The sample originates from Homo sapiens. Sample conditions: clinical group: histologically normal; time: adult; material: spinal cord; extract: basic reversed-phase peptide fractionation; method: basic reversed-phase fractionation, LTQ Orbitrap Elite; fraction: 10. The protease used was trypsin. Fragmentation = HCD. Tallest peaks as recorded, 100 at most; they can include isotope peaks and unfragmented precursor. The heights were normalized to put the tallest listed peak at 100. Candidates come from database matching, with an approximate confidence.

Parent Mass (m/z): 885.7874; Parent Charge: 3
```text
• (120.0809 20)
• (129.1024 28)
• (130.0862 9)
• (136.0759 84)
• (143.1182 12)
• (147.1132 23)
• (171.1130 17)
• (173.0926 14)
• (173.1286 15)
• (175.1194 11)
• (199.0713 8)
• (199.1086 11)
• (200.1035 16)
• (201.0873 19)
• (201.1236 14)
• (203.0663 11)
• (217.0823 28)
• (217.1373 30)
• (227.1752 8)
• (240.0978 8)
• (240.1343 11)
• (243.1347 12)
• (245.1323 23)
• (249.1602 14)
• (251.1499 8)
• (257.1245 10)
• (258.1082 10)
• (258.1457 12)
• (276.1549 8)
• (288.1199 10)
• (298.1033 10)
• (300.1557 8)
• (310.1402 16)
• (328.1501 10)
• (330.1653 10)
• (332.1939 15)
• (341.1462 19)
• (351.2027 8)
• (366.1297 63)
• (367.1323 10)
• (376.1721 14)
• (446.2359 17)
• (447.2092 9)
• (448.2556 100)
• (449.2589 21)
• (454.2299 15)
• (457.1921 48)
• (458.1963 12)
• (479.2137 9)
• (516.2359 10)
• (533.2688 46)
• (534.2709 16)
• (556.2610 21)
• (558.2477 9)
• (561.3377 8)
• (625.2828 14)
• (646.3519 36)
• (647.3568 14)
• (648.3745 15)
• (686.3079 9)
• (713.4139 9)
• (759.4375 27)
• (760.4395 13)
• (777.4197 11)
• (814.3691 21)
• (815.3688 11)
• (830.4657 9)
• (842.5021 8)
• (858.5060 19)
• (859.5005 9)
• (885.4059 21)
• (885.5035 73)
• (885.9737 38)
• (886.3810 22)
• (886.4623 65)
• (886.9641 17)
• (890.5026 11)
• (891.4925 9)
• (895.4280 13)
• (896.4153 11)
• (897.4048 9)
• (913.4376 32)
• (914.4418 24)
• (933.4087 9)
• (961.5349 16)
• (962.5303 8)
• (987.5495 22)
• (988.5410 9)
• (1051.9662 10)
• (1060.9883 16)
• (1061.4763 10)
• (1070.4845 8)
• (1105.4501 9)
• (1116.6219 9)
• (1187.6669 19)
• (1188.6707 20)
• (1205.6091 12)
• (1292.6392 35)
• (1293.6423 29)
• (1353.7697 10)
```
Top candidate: AQQETQQVPTEEVSLEVLLSNGQK (confidence 99%)
Mods: none | Elemental formula: C112H187N31O43 | Monoisotopic mass: 2654.3399 Da | Intensity explained: 33% | From protein: Sorting nexin-17 (SNX17, Q15036) | Position in protein: 105-128 | Species: Homo sapiens | Residues the ladder does not order: A1-Q2, Q3-T5, P9-V13, S14-L15, G22-Q23
Labelled peaks:
ion	m/z
internal PTEE	457.1921
y5	533.2688
y6	646.3519
b8	913.4376
y1-H2O	129.1024
y7	759.4375
b8 M+1	914.4418
y1	147.1132
y9	987.5495
b7	814.3691
internal PTEEV	556.2610
y11 M+1	1188.6707
y8	858.5060
y11	1187.6669
y4	446.2359
b2	200.1035
internal PTE-H2O	310.1402
y5 M+1	534.2709
y3	332.1939
y6 M+1	647.3568
y7 M+1	760.4395
b8-H2O	895.4280
internal PTEE M+1	458.1963
y2-NH3	258.1457
b8-NH3	896.4153
b7 M+1	815.3688
internal SLE	330.1653
internal PTE	328.1501
y5-NH3	516.2359
b6	686.3079
y1-NH3	130.0862
b5	558.2477